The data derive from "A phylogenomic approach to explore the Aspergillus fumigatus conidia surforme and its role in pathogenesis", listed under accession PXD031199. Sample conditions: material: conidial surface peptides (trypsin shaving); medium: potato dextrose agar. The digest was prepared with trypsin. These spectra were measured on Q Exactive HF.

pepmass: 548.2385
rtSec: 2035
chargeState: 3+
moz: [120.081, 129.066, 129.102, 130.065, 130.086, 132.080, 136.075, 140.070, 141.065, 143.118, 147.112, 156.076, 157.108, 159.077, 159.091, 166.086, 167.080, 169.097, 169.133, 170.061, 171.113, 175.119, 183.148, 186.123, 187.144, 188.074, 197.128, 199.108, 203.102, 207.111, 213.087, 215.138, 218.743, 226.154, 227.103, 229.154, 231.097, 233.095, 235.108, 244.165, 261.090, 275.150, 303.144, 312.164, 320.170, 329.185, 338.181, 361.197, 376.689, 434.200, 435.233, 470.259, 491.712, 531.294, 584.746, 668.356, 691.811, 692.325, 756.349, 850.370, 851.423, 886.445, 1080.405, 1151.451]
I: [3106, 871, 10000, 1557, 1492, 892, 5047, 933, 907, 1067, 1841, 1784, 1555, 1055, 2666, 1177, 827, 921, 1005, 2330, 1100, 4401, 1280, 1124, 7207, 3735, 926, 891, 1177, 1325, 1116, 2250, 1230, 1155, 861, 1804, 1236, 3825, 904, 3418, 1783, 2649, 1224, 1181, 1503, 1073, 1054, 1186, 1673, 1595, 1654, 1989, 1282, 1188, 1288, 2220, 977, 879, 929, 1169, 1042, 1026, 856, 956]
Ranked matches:
* METLADDDEERYR [confident, 99%]
Modifications: none; Precursor error: -0.2 ppm; Explained intensity: 26%; Measured neutral mass: 1641.694 Da
Fragment matches: 136.075 is imm Y; 157.108 is y1-H2O+; 175.119 is y1+; 233.095 is a2+; 261.090 is b2+; 312.164 is y4++; 320.170 is y2-H2O+; 338.181 is y2+; 376.689 is y5++; 434.200 is y6++; 491.712 is y7++; 584.746 is y9++; 691.811 is y11++; 850.370 is y6-NH3+; 1151.451 is y9-NH3+